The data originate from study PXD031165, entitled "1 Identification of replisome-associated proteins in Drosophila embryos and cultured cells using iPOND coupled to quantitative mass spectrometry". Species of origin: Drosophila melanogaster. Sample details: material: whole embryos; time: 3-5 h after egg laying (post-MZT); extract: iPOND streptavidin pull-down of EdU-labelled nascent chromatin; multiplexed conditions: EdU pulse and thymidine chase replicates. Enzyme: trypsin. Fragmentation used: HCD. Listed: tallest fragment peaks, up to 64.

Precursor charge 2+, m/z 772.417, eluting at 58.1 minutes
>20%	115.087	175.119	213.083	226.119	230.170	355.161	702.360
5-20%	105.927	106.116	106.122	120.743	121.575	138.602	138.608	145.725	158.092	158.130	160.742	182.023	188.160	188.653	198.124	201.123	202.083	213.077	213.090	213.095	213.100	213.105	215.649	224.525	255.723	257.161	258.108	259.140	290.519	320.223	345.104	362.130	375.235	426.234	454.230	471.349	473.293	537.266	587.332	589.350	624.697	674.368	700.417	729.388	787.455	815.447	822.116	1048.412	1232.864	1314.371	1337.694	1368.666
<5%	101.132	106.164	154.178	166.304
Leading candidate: DNDK[TMT6plex]LPQEVTR - 99%
PTMs: a TMT 6/10/11-plex tag on K4
Elemental formula: C62[13C]4H111N18[15N]O23
Calculated mass: 1542.8205 Da
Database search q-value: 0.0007
Organism: Drosophila melanogaster
Stretches of unproven order: D1-D3, P6-E8, V9-T10
Ions assigned: y(1)+ 175.119 | y(3)+ 375.235 | y(6)+ 729.388 | b(3)+ 345.104 | b(4)+ 702.360 | b(5)+ 815.447 | y(1)-NH3+ 158.092 | y(2)-NH3+ 259.140 | a(2)+ 202.083 | a(4)+ 674.368 | a(5)+ 787.455 | tag ion 230.170